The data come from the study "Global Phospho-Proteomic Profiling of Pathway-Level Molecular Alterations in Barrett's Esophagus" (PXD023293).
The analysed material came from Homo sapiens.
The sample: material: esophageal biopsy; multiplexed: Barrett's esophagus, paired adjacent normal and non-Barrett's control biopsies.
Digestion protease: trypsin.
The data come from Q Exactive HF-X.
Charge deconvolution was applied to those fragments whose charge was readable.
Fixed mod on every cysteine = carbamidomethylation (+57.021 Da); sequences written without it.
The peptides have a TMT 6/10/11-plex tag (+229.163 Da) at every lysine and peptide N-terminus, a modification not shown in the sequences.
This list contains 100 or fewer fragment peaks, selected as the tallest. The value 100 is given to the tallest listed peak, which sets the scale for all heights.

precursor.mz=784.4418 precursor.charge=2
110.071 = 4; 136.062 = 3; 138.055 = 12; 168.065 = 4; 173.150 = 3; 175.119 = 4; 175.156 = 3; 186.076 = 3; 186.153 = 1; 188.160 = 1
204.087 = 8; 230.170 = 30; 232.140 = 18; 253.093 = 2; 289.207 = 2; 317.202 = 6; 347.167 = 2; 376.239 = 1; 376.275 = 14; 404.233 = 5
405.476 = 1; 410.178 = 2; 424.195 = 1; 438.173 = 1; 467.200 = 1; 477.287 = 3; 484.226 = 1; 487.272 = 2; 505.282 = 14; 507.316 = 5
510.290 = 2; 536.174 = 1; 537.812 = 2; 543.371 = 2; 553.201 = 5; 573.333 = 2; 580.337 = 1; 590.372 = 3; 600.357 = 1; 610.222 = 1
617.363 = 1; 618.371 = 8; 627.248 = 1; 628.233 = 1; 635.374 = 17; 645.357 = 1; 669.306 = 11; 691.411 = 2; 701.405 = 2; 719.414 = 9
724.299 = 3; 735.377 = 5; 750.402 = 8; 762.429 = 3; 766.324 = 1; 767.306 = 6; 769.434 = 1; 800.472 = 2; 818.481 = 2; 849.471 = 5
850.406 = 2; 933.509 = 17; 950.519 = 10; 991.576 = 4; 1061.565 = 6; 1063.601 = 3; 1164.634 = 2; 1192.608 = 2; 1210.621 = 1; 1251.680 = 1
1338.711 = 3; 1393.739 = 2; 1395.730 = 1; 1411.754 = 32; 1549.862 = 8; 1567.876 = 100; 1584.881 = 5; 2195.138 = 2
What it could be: {"SSTITVDQMK": "99%"}
Molecular formula: C61[13C]8H120N14[15N]2O22S; Calculated monoisotopic mass: 1566.8693 Da; Precursor mass error: -0.2 ppm; Explained intensity: 60%; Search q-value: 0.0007; Taxon: Homo sapiens
Fragment assignments: intact tag 230.170; a1 289.207; b1 317.202; a2 376.239; y1 376.275; b2 404.233; a3 477.287; b3-H2O 487.272; b3 505.282; y2 507.316; a4 590.372; b4-H2O 600.357; y3-H2O 617.363; b4 618.371; y3 635.374; b5-H2O 701.405; b5 719.414; y4 750.402; b6-H2O 800.472; b6 818.481; y5 849.471; b7 933.509; y6 950.519; b8 1061.565; y7 1063.601; b9 1192.608; y9 1251.680; prec 1567.876